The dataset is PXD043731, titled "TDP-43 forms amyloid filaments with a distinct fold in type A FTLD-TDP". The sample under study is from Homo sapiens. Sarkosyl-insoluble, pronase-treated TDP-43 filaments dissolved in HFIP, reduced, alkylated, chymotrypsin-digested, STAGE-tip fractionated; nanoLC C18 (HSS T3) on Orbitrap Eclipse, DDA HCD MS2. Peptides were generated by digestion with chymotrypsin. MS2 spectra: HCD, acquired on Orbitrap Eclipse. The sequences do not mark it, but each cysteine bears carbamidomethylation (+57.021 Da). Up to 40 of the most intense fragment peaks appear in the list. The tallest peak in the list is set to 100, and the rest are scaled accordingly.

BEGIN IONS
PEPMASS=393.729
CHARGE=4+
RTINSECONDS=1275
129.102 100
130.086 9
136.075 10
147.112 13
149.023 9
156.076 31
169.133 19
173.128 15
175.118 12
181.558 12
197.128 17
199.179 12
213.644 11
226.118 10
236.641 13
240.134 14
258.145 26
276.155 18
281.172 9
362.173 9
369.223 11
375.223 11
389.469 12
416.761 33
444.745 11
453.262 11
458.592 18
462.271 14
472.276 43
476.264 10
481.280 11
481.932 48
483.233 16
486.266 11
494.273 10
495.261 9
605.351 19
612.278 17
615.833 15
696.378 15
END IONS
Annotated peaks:
129.102: y1-H2O
130.086: y1-NH3
147.112: y1
236.641: y4++
258.145: y2-H2O
276.155: y2
375.223: y3
389.469: precursor-NH3++++
472.276: y4
481.932: y12+++
494.273: b8++
696.378: b6-CH4SO
First choice: KRM(ox)NVDKVIPVEK (confidence 99%)
Modifications: oxidation on M3; Backbone bonds with an ion: 6 of 12; Organism: Homo sapiens; Specificity: one end was not made by the enzyme; Stretches of unproven order: R2-V8